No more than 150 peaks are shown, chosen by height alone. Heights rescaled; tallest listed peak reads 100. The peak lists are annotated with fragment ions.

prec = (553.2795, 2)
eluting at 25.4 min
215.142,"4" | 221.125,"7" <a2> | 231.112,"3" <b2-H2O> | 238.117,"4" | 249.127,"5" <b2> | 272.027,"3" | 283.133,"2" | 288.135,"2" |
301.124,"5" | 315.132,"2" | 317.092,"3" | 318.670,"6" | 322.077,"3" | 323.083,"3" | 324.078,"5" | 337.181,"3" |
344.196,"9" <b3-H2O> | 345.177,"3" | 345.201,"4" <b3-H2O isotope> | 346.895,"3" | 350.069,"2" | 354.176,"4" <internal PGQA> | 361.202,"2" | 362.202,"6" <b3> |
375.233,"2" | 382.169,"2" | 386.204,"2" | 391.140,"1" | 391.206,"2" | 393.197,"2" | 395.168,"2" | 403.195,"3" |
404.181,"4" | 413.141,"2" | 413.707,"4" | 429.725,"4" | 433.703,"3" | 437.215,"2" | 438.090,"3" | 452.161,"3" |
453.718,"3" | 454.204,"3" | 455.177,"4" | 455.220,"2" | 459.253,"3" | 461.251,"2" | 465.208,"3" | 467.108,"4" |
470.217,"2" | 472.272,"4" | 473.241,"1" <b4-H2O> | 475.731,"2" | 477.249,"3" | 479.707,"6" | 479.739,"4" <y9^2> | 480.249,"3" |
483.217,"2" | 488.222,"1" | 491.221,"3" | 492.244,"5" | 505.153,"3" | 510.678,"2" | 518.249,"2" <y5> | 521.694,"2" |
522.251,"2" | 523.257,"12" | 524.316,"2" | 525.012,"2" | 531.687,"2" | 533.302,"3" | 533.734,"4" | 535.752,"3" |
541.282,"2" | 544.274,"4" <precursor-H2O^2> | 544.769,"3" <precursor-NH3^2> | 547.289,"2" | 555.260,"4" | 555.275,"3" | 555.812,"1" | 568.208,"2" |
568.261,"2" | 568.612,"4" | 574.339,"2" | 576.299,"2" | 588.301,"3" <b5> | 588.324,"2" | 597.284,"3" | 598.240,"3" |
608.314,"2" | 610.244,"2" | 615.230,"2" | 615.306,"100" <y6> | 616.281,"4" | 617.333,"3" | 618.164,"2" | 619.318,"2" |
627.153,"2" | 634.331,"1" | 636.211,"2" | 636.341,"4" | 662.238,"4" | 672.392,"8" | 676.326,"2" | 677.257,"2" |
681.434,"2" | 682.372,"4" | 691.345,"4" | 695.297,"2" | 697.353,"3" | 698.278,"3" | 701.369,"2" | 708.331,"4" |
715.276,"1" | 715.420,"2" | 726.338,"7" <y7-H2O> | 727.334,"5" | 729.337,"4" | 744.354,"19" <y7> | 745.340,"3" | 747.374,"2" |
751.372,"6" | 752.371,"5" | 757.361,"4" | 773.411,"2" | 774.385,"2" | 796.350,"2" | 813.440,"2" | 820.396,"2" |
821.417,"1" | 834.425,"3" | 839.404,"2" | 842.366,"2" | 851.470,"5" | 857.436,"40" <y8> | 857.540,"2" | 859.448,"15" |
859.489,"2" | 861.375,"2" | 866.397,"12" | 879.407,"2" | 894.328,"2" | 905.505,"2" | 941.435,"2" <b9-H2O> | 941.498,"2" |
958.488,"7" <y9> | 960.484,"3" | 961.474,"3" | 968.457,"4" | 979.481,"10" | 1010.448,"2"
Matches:
1. FTLEPGQADK: 0.99
PTMs: none
Precursor error: -0.6 ppm
Explained intensity: 36%
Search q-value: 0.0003
Species: Caulobacter vibrioides

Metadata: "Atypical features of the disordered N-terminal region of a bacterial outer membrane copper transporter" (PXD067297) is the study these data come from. Organism(s): Caulobacter vibrioides NA1000. Recorded for this sample: strain: NA1000; medium: PYE. The protease used was trypsin. Data were collected on timsTOF Pro.